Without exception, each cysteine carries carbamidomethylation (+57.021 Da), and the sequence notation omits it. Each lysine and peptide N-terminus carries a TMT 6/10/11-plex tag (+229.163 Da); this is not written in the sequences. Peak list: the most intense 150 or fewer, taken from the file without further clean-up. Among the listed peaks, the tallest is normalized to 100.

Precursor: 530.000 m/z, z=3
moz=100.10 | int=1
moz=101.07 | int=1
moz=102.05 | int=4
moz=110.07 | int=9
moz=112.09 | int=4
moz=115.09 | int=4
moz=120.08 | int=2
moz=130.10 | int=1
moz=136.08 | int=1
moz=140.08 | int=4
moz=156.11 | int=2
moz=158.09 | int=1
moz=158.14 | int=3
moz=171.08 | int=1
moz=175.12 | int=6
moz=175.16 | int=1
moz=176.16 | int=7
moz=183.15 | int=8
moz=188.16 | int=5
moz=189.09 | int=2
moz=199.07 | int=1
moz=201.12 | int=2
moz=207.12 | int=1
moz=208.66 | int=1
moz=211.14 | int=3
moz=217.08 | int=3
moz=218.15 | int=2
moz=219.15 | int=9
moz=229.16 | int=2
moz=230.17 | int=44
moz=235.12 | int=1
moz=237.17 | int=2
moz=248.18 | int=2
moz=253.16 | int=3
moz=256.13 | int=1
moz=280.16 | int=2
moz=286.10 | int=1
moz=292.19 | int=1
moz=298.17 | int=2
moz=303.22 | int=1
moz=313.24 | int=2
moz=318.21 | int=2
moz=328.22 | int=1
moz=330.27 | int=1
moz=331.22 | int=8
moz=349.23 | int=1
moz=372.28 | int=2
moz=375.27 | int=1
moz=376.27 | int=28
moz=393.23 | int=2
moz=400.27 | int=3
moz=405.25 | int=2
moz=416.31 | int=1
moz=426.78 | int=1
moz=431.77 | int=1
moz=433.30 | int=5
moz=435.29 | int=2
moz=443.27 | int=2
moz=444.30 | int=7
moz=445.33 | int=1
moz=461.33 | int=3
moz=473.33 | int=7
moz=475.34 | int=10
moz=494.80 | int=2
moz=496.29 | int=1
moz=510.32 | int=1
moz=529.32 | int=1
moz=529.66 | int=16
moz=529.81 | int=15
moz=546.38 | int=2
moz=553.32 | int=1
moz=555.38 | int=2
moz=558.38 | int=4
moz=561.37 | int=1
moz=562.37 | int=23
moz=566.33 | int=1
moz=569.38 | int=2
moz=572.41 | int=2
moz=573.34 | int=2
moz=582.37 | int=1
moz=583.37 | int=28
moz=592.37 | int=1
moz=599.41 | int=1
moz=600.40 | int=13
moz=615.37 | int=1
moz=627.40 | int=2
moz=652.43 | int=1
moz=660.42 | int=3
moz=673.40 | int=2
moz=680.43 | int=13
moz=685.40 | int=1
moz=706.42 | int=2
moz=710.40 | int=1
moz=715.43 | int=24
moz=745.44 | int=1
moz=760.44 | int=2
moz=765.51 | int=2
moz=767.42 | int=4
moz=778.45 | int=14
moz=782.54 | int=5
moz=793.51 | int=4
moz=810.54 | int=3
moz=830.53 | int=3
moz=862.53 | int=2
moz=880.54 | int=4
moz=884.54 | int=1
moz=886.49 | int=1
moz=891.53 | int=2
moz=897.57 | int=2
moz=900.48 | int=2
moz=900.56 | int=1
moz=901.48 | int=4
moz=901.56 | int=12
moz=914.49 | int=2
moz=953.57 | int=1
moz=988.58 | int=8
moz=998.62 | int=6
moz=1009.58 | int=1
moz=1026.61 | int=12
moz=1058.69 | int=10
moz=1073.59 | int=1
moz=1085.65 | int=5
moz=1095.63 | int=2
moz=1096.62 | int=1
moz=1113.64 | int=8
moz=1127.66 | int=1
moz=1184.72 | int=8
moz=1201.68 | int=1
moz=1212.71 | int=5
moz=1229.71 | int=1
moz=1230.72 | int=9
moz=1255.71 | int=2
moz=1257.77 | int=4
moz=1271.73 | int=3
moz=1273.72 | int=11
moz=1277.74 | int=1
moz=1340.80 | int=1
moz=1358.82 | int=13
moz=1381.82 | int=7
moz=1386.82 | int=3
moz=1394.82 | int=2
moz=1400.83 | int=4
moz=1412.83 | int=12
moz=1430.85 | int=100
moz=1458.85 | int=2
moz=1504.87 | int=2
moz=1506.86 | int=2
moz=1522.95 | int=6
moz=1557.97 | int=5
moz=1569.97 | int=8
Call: TLRPLSESVK, very strong
Molecular formula: C65[13C]8H128N16[15N]2O20; Theoretical neutral mass: 1586.9761 Da; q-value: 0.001; Precursor neutral mass: 1586.978 Da; Peptide ends: one end was not made by the enzyme; Residues the ladder does not order: none
Fragment matches: imm. E = 102.05, imm. R-17 = 112.09, intact tag = 230.17, int PLS-18 = 280.16, b3-17(2+) = 292.19, int PLS = 298.17, a1 = 303.22, b1 = 331.22, b4(2+) = 349.23, y1 = 376.27, a2 = 416.31, b2 = 444.30, y2 = 475.34, y7(2+) = 494.80, y3 = 562.37, a3 = 572.41, b3-17 = 583.37, b3 = 600.40, y4-18 = 673.40, b4-17 = 680.43, y5-18 = 760.44, y5 = 778.45, a5 = 782.54, b5-17 = 793.51, b5 = 810.54, b6-17 = 880.54, y6 = 891.53, b6 = 897.57, y7 = 988.58, a7 = 998.62, b7-17 = 1009.58, b7 = 1026.61, a8 = 1085.65, b8-18 = 1095.63, b8-17 = 1096.62, b8 = 1113.64, y8-17 = 1127.66, a9 = 1184.72, b9 = 1212.71, y9 = 1257.77

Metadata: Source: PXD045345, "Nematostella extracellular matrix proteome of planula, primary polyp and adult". Sample organism: Nematostella vectensis. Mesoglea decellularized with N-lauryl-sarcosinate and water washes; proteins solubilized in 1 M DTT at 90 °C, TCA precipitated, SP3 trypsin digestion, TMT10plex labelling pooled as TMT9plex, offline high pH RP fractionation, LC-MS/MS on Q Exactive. Sample details: material: decellularized mesoglea (extracellular matrix). Proteins were proteolysed with trypsin. Spectrometer: Q Exactive.